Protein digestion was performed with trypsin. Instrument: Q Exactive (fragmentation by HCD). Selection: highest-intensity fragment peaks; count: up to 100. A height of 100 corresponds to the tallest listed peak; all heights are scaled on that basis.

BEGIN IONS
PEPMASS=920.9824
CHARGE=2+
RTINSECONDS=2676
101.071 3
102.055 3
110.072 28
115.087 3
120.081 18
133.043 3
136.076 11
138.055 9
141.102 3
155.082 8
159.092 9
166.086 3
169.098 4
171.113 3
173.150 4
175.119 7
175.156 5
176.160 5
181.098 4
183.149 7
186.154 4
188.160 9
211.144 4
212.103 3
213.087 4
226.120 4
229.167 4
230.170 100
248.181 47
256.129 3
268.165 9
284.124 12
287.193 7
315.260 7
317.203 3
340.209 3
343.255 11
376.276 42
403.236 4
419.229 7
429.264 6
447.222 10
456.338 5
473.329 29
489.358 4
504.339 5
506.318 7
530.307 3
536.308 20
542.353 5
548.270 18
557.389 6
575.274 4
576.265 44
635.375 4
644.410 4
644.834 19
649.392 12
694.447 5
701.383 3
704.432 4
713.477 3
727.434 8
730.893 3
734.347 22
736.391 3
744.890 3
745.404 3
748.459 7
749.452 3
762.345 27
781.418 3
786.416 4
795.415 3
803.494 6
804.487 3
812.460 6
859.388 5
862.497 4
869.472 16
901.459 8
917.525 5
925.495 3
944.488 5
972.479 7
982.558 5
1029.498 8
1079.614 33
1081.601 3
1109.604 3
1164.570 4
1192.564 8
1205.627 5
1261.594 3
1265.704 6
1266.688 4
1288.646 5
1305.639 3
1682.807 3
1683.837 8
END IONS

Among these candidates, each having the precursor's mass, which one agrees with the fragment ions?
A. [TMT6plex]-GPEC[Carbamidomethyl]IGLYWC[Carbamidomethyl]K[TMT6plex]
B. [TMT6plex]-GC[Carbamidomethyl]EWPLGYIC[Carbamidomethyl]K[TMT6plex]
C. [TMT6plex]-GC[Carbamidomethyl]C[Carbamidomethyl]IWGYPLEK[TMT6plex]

Answer: B

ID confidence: 0.99
Annotated peaks: immonium E (102.06) | immonium C(cam) (133.04) | immonium Y (136.08) | immonium W (159.09) | tag ion (230.17) | internal PLG (268.17) | b1 (287.19) | y1 (376.28) | a2 (419.23) | b2 (447.22) | y2 (536.31) | a3 (548.27) | b3 (576.27) | y3 (649.39) | a4 (734.35) | b4 (762.35) | y4 (812.46) | b5 (859.39) | y5 (869.47) | a6 (944.49) | b6 (972.48) | y6 (982.56) | b7 (1029.50) | y7 (1079.61) | a8 (1164.57) | b8 (1192.56) | y8 (1265.70) | b9 (1305.64)